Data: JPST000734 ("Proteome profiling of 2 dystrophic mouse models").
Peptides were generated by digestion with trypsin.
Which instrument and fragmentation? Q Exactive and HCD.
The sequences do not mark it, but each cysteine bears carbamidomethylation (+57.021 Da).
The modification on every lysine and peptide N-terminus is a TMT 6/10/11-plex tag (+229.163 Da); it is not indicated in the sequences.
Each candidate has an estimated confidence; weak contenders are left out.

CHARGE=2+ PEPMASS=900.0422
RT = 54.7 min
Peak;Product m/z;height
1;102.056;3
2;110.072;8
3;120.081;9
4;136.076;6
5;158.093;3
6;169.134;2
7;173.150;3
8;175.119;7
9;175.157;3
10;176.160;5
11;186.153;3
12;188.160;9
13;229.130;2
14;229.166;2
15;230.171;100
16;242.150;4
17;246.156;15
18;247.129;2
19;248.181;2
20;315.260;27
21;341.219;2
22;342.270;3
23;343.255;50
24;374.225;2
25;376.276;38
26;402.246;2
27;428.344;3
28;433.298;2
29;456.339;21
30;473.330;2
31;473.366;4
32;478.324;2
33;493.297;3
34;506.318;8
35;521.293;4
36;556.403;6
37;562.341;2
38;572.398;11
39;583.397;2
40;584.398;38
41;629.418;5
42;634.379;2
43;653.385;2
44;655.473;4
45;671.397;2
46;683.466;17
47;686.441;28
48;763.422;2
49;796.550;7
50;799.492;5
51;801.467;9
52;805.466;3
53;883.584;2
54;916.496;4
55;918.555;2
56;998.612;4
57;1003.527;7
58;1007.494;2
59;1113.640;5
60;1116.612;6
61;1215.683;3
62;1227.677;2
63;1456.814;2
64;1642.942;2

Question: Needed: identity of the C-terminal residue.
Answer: Lysine [K].

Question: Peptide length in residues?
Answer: Length: 13 residues.

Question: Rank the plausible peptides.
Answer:
1. ILQVLSDDGGPVK | 0.99

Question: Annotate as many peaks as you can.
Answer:
intact tag	230.171
int. LQ	242.150
a1	315.260
int. LQV	341.219
b1	343.255
y1	376.276
a2	428.344
b2	456.339
a3	556.403
y3	572.398
b3	584.398
y4	629.418
a4	655.473
b4	683.466
y5	686.441
b5	796.550
y6	801.467
b6	883.584
y7	916.496
b7	998.612
y8	1003.527
b8	1113.640
y9	1116.612
y10	1215.683
b10	1227.677
y12	1456.814

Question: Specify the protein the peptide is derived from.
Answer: Z-DNA-binding protein 1 (Zbp1, Q9QY24), residues 18 to 30.